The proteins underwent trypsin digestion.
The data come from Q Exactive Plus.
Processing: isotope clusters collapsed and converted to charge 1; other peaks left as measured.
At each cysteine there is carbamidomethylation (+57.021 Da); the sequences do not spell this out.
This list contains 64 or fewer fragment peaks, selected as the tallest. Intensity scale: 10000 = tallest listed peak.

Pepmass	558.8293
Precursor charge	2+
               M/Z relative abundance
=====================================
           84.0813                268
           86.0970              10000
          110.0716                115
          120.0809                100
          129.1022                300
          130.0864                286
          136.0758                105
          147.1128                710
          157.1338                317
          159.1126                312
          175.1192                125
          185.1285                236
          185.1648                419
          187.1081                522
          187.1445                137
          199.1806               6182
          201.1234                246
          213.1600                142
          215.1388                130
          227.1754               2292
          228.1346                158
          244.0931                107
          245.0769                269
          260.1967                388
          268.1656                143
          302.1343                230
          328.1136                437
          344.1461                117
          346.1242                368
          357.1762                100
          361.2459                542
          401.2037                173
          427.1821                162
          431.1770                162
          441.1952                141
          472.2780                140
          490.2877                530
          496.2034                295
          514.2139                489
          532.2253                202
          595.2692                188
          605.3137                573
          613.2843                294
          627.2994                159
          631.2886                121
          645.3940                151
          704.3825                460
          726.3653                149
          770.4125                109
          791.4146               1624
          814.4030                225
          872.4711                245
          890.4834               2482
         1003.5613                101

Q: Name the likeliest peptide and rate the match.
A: LIVSVDETIK
Confidence: almost certain

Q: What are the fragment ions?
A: immonium L/I (86.0970) | a2 (199.1806) | y8 (890.4834) | b2 (227.1754) | y7 (791.4146) | y1 (147.1128) | y5 (605.3137) | y3 (361.2459) | y4 (490.2877) | internal-VS (187.1081) | y6 (704.3825) | internal-DET-H2O (328.1136) | internal-IV-CO (185.1648) | y2 (260.1967) | internal-DET (346.1242) | internal-VS-CO (159.1126) | y1-H2O (129.1022) | y1-NH3 (130.0864) | internal-DE (245.0769) | immonium K-NH3 (84.0813) | y8-H2O (872.4711) | internal-SVD (302.1343) | internal-VSVD (401.2037) | internal-SVDE (431.1770) | internal-IV (213.1600) | y4-H2O (472.2780) | internal-TI-CO (187.1445) | internal-TI (215.1388) | internal-VDE (344.1461) | y9 (1003.5613)